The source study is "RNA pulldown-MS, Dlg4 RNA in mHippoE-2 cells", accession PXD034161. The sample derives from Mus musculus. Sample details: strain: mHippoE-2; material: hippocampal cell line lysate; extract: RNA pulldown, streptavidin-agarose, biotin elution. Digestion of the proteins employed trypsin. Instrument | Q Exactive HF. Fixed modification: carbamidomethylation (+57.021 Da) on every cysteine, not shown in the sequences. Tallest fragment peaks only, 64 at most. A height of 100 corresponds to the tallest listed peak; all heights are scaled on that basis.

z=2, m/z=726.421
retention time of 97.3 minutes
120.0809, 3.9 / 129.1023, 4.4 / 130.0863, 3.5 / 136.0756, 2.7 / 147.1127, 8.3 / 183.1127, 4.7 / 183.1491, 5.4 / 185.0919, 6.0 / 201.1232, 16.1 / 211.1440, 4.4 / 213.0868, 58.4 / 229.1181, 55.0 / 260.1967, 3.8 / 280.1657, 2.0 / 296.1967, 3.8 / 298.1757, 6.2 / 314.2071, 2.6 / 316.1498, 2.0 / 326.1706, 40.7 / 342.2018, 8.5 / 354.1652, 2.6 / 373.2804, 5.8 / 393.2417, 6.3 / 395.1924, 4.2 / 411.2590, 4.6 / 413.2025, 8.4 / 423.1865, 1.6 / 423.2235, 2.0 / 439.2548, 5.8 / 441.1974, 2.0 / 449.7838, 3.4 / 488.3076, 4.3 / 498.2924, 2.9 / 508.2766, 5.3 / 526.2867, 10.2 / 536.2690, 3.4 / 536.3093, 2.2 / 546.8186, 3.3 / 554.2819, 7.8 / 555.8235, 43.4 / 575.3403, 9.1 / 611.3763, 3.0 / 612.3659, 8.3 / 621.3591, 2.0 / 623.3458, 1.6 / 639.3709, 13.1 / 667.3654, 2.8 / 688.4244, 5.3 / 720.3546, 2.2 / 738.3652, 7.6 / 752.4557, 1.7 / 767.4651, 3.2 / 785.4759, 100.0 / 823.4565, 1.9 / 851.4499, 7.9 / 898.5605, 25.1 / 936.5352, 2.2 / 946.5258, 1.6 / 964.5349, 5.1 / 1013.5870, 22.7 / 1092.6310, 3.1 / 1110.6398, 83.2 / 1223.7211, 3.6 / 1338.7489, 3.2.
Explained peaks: 147.1127 y1+ +K, 260.1967 y2+ +L, 373.2804 y3+ +L, 488.3076 y4+ +D, 575.3403 y5+ +S, 688.4244 y6+ +L, 785.4759 y7+ +P, 393.2417 y7++, 898.5605 y8+ +L, 449.7838 y8++, 1013.5870 y9+ +D, 1110.6398 y10+ +P, 555.8235 y10++, 1223.7211 y11+ +L, 612.3659 y11++, 1338.7489 y12+ +D, 229.1181 b2+ +LD, 342.2018 b3+ +L, 439.2548 b4+ +P, 554.2819 b5+ +D, 667.3654 b6+ +L, 964.5349 b9+ +PLS, 129.1023 y1-H2O+, 130.0863 y1-NH3+, 767.4651 y7-H2O+, 498.2924 y9-H2O++, 1092.6310 y10-H2O+, 546.8186 y10-H2O++, 536.2690 b5-H2O+, 946.5258 b9-H2O+, 201.1232 a2+, 314.2071 a3+, 411.2590 a4+, 526.2867 a5+, 639.3709 a6+, 936.5352 a9+, 183.1491 int(LP-CO), 185.0919 int(PD-CO), 211.1440 int(LP), 213.0868 int(PD), 280.1657 int(PLS-H2O), 298.1757 int(PLS), 316.1498 int(LSD), 326.1706 int(DLP), 413.2025 int(PLSD), 423.2235 int(PDLP), 441.1974 int(DLPD), 536.3093 int(PDLPL)
Match: LDLPDLPLSDLLK (99%)
Modified residues: none | Elemental formula: C67H114N14O21 | Calculated monoisotopic mass: 1450.8283 Da | Intensity explained: 92% | Bonds covered: 12 of 12 | From protein: Cytospin-B (Specc1, Q5SXY1) | Observed mass: 1450.827 Da | Residues whose order the peaks leave open: none